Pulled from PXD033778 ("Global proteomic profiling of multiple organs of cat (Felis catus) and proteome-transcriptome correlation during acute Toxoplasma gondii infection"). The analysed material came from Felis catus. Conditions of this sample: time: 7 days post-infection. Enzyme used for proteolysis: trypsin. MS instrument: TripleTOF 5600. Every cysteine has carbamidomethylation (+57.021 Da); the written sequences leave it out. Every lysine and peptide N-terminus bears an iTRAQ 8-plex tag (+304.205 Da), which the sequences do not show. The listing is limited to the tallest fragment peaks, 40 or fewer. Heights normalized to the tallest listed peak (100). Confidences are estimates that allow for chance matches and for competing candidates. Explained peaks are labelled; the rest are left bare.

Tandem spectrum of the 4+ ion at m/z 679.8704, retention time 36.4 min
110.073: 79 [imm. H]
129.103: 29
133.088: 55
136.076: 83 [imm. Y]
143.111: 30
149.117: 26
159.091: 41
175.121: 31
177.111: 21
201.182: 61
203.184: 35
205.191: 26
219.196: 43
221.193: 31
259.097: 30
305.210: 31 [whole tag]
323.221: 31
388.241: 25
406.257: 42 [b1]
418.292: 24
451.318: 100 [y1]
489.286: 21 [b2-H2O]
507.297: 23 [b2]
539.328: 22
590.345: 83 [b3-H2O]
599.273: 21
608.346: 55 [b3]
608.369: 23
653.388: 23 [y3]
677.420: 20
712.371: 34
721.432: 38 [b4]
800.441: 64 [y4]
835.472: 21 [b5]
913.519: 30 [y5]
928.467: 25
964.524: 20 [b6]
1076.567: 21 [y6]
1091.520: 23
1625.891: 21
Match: TTTLNEQLGQIHYIFSDK
How sure: 0.99
Bonds covered: 11 of 17
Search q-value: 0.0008
Source protein: Phospholipid-transporting ATPase (ATP8B1, A0ABI7YPL6)
Residues: 438-455
Protein's organism: Felis catus
Stretches of unproven order: Q7-H12, S16-D17